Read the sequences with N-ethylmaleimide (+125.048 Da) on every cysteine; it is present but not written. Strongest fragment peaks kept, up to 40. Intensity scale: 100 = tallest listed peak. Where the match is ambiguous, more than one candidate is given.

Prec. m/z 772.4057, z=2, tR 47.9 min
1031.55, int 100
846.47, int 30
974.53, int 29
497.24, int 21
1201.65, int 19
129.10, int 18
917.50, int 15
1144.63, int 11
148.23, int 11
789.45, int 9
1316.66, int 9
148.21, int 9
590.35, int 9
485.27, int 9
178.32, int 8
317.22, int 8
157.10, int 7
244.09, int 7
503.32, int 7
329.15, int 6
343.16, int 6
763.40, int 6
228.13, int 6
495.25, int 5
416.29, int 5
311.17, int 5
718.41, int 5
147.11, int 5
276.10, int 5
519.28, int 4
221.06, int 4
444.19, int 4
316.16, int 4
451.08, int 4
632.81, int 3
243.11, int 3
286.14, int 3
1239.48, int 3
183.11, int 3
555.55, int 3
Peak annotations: y1 +K = 147.11 | y3 +GL = 317.22 | y4 +V = 416.29 | y5 +S = 503.32 | y6 +S = 590.35 | y7 +Q = 718.41 | y8 +A = 789.45 | y9 +G = 846.47 | y10 +A = 917.50 | y11 +G = 974.53 | y12 +G = 1031.55 | y13 +L = 1144.63 | y14 +G = 1201.65 | b2 +GV = 157.10 | b3 +A = 228.13 | b4 +D = 343.16 | b6-H2O = 495.25 | a2 = 129.10 | prec-H2O++ = 763.40 | internal-GGAG = 243.11 | internal-ADG = 244.09 | internal-VAD = 286.14
Candidate: GVADGLGGAGAQSSVGLK
Posterior probability: 99%
Mods: none
Chemical formula: C64H110N20O24
Monoisotopic mass: 1542.8002 Da
Matched intensity: 73%
Protein: BY PROTMAP: gi|647401307|emb|CDR47456.1| RHTO0S14e03884g1_1 [Rhodosporidium toruloides] (FGENESH: predicted gene_2.658, A0A0K3C9T0)
Position in protein: 864-881
Organism: Rhodotorula toruloides
Observed mass: 1542.797 Da
Order not shown by the fragments: G1-V2, G16-L17

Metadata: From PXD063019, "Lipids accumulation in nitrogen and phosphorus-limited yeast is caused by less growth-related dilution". The study's record names Yarrowia lipolytica and Rhodotorula toruloides. Sample conditions: strain: IFO0880; material: cells; method: label-free data-dependent acquisition, Orbitrap Fusion Lumos. Proteins were digested with trypsin. Spectra were acquired by HCD fragmentation.